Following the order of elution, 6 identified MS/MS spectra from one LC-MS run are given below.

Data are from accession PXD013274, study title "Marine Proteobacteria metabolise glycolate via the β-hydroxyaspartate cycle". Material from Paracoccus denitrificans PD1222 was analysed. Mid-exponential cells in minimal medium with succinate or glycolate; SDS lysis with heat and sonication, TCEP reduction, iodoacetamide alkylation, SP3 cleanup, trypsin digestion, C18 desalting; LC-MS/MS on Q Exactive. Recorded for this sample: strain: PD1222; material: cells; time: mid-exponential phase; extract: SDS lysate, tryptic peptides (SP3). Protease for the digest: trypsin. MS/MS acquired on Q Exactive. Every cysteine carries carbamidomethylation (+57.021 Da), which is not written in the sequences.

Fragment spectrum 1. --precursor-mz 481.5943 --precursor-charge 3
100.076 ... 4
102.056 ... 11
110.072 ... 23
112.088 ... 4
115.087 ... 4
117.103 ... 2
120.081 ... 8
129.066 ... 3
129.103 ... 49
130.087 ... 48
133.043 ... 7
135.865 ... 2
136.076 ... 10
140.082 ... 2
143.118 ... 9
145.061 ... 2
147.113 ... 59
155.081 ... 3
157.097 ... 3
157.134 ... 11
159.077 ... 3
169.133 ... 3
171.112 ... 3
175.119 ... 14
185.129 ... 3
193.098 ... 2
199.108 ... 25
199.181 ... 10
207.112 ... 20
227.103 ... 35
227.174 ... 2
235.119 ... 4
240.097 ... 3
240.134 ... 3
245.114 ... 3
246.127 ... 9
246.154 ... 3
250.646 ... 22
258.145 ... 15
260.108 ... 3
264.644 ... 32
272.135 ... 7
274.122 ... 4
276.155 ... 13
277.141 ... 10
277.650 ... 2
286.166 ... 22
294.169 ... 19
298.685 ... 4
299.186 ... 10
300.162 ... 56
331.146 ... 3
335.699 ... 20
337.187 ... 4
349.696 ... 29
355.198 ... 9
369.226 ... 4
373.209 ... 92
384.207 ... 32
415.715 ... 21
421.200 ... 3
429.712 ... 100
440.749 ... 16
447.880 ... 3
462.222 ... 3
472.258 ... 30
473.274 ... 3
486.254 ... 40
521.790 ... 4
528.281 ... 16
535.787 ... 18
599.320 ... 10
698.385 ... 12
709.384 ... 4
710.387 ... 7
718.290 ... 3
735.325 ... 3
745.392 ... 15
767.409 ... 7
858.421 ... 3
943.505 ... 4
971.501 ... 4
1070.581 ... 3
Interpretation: HRPHAVCIVPEK (prob. 0.99)
Fragment matches: 102.056 = imm(E), 110.072 = imm(H), 112.088 = imm(R-NH3), 129.103 = y1-H2O, 130.087 = y1-NH3, 133.043 = imm(C(cam)), 143.118 = internal AV-CO, 147.113 = y1, 171.112 = internal AV, 199.108 = internal PE-CO, 227.103 = internal PE, 235.119 = internal PH, 246.127 = internal CI-CO, 258.145 = y2-H2O, 260.108 = internal VC, 264.644 = b4++, 274.122 = internal CI, 276.155 = y2, 277.141 = b2-NH3, 294.169 = b2, 300.162 = b5++, 331.146 = internal AVC, 349.696 = b6++, 355.198 = y3-H2O, 373.209 = y3, 421.200 = b7-NH3++, 429.712 = b7++, 472.258 = internal VCIV, 486.254 = b8++, 528.281 = b4, 535.787 = b9++, 599.320 = b5, 698.385 = b6, 745.392 = y6, 858.421 = b7, 943.505 = a8, 971.501 = b8

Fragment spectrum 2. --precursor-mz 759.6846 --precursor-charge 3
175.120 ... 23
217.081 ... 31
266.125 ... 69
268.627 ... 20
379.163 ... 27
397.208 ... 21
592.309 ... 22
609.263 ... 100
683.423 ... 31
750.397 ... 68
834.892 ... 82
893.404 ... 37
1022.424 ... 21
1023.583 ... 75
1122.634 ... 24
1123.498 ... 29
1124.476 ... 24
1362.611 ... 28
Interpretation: HQDDLPPITHTEADDTSQTR (prob. 0.90)
Fragment matches: 175.120 = y1, 217.081 = internal DT, 266.125 = b2, 592.309 = y5, 609.263 = b5, 834.892 = y15++, 893.404 = y8, 1022.424 = y9, 1123.498 = y10

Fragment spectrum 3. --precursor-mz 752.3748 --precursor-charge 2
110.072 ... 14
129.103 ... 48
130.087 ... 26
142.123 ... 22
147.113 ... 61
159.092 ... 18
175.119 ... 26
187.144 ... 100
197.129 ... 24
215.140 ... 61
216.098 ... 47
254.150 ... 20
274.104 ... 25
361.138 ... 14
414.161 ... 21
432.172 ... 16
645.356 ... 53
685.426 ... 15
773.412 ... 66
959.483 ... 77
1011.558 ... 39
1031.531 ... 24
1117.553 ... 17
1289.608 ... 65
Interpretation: ITGDSAWQNAEAIK (prob. 0.90)
Fragment matches: 129.103 = y1-H2O, 130.087 = y1-NH3, 147.113 = y1, 159.092 = imm(W), 187.144 = a2, 197.129 = b2-H2O, 215.140 = b2, 254.150 = b3-H2O, 274.104 = internal TGD, 645.356 = y6, 773.412 = y7, 959.483 = y8, 1117.553 = y10, 1289.608 = y12

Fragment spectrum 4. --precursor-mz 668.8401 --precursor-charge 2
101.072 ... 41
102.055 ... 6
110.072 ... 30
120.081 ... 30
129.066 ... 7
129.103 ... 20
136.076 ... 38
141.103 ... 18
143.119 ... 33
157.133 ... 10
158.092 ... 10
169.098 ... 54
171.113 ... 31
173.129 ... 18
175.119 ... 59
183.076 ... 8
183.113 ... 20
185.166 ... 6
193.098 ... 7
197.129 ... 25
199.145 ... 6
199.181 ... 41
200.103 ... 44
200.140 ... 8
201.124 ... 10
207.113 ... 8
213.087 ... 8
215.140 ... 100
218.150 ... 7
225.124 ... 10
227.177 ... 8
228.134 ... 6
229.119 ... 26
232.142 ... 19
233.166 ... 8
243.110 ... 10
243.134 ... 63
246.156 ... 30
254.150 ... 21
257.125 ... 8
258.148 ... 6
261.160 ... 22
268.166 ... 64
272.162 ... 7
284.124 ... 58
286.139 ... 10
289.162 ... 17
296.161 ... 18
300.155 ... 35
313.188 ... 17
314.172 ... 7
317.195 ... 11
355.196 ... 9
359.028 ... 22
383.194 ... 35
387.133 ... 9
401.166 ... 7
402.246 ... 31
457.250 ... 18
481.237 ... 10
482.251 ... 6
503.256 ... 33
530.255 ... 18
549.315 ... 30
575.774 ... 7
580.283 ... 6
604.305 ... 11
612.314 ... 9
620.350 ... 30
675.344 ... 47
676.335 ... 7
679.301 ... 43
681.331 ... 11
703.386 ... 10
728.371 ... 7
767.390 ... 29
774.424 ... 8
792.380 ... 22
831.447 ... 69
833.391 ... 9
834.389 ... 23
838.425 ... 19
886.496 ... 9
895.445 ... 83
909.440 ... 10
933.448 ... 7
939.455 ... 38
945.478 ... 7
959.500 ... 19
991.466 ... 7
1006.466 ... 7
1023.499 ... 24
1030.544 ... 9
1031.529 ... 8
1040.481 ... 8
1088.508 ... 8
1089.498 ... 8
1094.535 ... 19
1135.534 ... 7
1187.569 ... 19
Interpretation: ELAQGAM(ox)AFLNR (prob. 0.99)
Fragment matches: 101.072 = imm(Q), 102.055 = a1, 120.081 = imm(F), 158.092 = y1-NH3, 175.119 = y1, 215.140 = a2, 225.124 = b2-H2O, 243.134 = b2, 257.125 = internal AQG, 289.162 = y2, 296.161 = b3-H2O, 313.188 = internal LAQ, 314.172 = b3, 402.246 = y3, 481.237 = b5-H2O, 549.315 = y4, 620.350 = y5, 703.386 = y6-CH4SO, 767.390 = y6, 774.424 = y7-CH4SO, 831.447 = y8-CH4SO, 838.425 = y7, 895.445 = y8, 1023.499 = y9, 1030.544 = y10-CH4SO, 1094.535 = y10
Apparently also in the isolation window: AYSNQVQVVAGNVATADAAR [z=3] - 246.156 = y2, 317.195 = y3, 503.256 = y5, 604.305 = y6, 675.344 = y7, 945.478 = y10

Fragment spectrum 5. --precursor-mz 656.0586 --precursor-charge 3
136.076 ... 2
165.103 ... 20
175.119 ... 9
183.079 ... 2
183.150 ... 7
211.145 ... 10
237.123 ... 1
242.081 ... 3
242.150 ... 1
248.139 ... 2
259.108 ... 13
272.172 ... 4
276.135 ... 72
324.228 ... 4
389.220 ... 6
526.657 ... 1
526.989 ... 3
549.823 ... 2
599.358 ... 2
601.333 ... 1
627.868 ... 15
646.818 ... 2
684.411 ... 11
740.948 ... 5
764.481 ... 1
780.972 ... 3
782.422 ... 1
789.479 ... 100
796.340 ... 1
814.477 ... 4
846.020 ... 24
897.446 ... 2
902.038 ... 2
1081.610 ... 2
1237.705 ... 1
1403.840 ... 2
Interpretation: FQIPLIGVAGRPQSTLLR (prob. 0.90)
Fragment matches: 175.119 = y1, 183.150 = internal IP-CO, 211.145 = internal IP, 242.150 = internal QI, 248.139 = a2, 259.108 = b2-NH3, 276.135 = b2, 324.228 = internal IPL, 389.220 = b3, 526.657 = y15+++, 549.823 = y10++, 599.358 = b5, 627.868 = y12++, 684.411 = y13++, 740.948 = y14++, 780.972 = y15-NH3++, 789.479 = y15++, 814.477 = y7, 846.020 = y16++, 1081.610 = y10-NH3, 1237.705 = y12-NH3

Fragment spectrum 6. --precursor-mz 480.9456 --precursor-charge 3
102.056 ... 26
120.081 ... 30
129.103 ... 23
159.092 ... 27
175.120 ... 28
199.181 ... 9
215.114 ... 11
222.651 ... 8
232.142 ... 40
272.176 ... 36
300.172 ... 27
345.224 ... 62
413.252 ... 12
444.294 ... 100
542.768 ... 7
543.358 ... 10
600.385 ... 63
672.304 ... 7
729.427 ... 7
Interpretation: WILIDAEGVVLGR (prob. 0.99)
Fragment matches: 102.056 = imm(E), 159.092 = imm(W), 175.120 = y1, 215.114 = y2-NH3, 222.651 = y4++, 232.142 = y2, 272.176 = a2, 300.172 = b2, 345.224 = y3, 413.252 = b3, 444.294 = y4, 543.358 = y5, 600.385 = y6, 729.427 = y7